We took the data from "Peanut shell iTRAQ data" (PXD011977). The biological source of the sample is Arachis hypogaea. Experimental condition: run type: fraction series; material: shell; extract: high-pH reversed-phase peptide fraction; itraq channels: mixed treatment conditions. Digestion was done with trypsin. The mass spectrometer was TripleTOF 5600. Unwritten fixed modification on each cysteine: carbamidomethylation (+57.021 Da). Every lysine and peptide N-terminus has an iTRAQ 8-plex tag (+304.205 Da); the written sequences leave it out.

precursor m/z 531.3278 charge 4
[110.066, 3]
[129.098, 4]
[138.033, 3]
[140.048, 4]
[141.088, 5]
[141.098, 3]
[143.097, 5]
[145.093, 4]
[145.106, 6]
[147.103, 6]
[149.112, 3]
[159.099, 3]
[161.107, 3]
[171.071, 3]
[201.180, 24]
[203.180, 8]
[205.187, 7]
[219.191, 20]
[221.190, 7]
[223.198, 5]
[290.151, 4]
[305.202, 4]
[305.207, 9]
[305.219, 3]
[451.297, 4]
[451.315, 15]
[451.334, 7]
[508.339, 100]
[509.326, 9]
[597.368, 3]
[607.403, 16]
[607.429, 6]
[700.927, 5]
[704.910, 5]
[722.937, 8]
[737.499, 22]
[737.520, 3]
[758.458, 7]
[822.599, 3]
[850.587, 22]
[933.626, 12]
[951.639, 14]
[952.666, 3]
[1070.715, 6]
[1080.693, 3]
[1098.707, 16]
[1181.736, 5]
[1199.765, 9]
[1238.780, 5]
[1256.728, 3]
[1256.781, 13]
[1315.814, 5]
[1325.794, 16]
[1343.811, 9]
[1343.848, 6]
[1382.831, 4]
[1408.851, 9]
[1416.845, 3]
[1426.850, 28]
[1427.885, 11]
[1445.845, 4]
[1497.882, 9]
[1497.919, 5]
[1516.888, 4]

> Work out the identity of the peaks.
y1 at 451.315, y2 at 508.339, y3 at 607.403, b1 at 737.520, b2 at 850.587, b3 at 951.639, b4 at 1098.707, b5 at 1199.765, b6 at 1256.781, b7 at 1343.811, b8^2 at 722.937, b9^2 at 758.458, b3-18 at 933.626, b4-18 at 1080.693, b5-18 at 1181.736, b6-18 at 1238.780, b7-18 at 1325.794, b8-18 at 1426.850, b9-18 at 1497.882, a2 at 822.599, a4 at 1070.715, a7 at 1315.814

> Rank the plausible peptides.
KITFTGSTAVGK
Confidence: confident, 99%

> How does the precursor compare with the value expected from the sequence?
m/z calculated: 531.3304. Resulting error: -4.9 ppm.

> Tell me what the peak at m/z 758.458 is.
m/z: 758.458 | Ion: b9^2 | Description: the first 9 residues (KITFTGSTA), charge 2+

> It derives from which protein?
Succinate-semialdehyde dehydrogenase (Ahy_A07g035935, A0A445CEU3), residues 281 to 292.

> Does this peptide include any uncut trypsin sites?
The missed-cleavage count is 1, with no cut after K1.